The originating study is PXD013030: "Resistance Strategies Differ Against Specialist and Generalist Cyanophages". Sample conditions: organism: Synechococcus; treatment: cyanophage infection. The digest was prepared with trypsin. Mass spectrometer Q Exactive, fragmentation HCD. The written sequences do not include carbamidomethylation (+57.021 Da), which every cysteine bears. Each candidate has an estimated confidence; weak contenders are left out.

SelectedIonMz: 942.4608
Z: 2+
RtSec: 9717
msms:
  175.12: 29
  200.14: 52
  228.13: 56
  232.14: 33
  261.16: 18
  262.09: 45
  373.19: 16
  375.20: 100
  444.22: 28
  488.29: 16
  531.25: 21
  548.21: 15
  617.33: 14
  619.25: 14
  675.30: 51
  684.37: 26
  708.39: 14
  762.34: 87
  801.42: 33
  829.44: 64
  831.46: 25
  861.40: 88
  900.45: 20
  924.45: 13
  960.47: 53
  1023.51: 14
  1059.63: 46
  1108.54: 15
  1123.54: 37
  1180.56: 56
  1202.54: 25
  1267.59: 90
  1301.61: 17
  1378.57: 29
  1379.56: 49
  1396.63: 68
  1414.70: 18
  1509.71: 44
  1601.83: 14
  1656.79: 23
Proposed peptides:
* NLFLESGYVVSGSSPDGR, firm, 99%
Calculated monoisotopic mass: 1882.9061 Da | Intensity explained: 67% | Bond coverage: 14 of 17 | Order not shown by the fragments: N1-L2, G12-S13, P15-D16
Annotation: {"175.12": "y1", "232.14": "y2", "444.22": "y4", "531.25": "y5", "675.30": "y7", "762.34": "y8", "861.40": "y9", "960.47": "y10", "1123.54": "y11", "1180.56": "y12", "1267.59": "y13", "1396.63": "y14", "1509.71": "y15", "1656.79": "y16", "228.13": "b2", "375.20": "b3", "488.29": "b4", "617.33": "b5", "924.45": "b8", "1023.51": "b9", "200.14": "a2", "261.16": "internal LF"}